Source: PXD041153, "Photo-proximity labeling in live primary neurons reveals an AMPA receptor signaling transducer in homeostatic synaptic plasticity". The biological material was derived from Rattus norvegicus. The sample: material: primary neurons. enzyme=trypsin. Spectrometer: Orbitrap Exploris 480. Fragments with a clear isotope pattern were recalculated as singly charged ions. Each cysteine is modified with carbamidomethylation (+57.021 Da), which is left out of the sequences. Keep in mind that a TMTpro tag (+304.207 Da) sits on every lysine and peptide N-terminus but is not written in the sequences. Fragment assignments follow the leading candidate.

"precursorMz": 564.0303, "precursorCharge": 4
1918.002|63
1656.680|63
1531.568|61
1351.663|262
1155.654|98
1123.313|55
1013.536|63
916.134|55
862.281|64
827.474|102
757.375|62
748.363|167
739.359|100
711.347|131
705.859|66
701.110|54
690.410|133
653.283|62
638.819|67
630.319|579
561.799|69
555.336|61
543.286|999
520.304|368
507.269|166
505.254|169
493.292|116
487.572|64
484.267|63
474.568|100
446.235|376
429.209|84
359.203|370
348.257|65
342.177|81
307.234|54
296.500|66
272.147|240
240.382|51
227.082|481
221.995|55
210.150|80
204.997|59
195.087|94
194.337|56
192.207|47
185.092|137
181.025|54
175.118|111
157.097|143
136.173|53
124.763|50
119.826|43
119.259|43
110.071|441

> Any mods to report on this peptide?
Yes. What should be reported: deamidation on Q7.

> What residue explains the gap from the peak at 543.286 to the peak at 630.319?
The separation is 87.033, consistent with serine (S) at residue mass 87.032.

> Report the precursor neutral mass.
2252.092 Da [(m/z − 1.00728) × 4].

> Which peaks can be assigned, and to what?
y1 175.118, y3 359.203, y4 446.235, y5 543.286, y5 2+ 272.147, y6 630.319, b2 520.304, b4 690.410, b5 827.474, b7 1013.536, b7 2+ 507.269, b11 1351.663, b13 2+ 748.363, y3-NH3 342.177, y4-NH3 429.209, b10-H2O 2+ 638.819, b13-H2O 2+ 739.359, internal SP-CO 157.097, internal SP 185.092, internal GH 195.087, immonium H 110.071

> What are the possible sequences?
QSLGHGQ[+0.9840]HGSGSGQSPSPSR
Certainty: fairly high, 95%

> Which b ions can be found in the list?
b2, b4, b5, b7, b11 and b13.